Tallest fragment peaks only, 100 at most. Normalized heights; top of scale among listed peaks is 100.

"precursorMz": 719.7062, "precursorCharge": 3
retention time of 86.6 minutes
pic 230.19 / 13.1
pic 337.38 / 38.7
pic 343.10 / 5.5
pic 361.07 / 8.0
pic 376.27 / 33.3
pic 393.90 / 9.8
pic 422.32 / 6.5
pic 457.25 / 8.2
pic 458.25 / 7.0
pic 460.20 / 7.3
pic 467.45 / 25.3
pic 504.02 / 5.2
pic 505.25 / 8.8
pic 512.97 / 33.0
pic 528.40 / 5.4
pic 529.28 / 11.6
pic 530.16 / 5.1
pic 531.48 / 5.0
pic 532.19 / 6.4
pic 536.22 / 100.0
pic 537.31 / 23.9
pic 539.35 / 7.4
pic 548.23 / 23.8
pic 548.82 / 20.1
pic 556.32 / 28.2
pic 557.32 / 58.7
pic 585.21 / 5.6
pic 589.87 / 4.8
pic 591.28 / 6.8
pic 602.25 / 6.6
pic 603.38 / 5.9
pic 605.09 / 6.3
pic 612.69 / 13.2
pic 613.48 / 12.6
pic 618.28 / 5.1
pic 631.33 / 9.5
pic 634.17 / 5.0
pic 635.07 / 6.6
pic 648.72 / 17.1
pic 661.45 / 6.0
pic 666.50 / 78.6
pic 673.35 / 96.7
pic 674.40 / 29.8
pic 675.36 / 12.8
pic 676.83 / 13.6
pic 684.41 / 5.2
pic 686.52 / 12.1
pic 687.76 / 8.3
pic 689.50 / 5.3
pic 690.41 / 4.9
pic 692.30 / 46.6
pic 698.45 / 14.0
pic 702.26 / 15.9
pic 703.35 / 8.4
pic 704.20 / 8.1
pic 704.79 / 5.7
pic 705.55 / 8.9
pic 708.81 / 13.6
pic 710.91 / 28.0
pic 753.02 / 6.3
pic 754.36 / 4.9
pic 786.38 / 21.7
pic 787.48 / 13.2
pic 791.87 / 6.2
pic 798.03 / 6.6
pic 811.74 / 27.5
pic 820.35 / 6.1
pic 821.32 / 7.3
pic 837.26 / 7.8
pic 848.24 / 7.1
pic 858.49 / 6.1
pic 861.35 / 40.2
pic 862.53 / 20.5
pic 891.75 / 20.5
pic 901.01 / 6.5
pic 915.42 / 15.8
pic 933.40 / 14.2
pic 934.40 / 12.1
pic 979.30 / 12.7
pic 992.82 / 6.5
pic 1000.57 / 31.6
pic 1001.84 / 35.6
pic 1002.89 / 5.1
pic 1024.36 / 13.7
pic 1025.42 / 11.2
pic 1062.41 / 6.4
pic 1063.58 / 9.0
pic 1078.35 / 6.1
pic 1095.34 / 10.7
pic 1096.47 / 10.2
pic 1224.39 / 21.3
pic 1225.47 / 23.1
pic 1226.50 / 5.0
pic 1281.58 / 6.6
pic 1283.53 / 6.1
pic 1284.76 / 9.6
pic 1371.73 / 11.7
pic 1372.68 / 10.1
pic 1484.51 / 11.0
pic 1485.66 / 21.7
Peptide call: (+229.16)-VNSTTEYAEFLHC(+57.02)K(+229.16) [0.99]
Modifications: a TMT 6/10/11-plex tag on the N-terminus, carbamidomethylation on C13 and a TMT 6/10/11-plex tag on K14
Mass error: -0.5 ppm
Intensity explained: 47%
Backbone bonds with an ion: 9 of 13
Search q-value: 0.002
Species: Mus musculus
Specificity: one end was not made by the enzyme
Residues the ladder does not order: V1-T4, T5-E6
Annotation: y2 = 536.22, y3 = 673.35, b6 = 861.35, y3²⁺ = 337.38, y1 = 376.27, b7²⁺ = 512.97, y3 13C = 674.40, b12²⁺ = 811.74, y5²⁺ = 467.45, y2 13C = 537.31, b8²⁺ = 548.23, y4 = 786.38, b9 = 1224.39, b6 13C = 862.53, b13²⁺ = 891.75, y8²⁺ = 648.72, y5-H2O or y13²⁺ = 915.42, y5 = 933.40, b7 = 1024.36, b9²⁺ = 612.69, y4 13C = 787.48, b10²⁺ = 686.52, b10 = 1371.73, b7 13C = 1025.42, b8 = 1095.34, b10 13C = 1372.68, y4²⁺ = 393.90, b4 = 631.33, b8-H2O²⁺ = 539.35, y6 = 1062.41

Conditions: The specimen is from Mus musculus. Conditions of this sample: strain: C57BL/6J background; material: hippocampus; time: postnatal day 20; extract: total proteome (phospho-enrichment flow-through), high-pH reversed-phase fraction; tmt mix: 5 control and 5 Ndr1/2 double knockout hippocampi; fraction: high-pH fraction 4. The enzyme used for digestion was trypsin. Spectra from Orbitrap Eclipse, fragmentation method CID. Expect fragment mass errors of up to 0.5 m/z.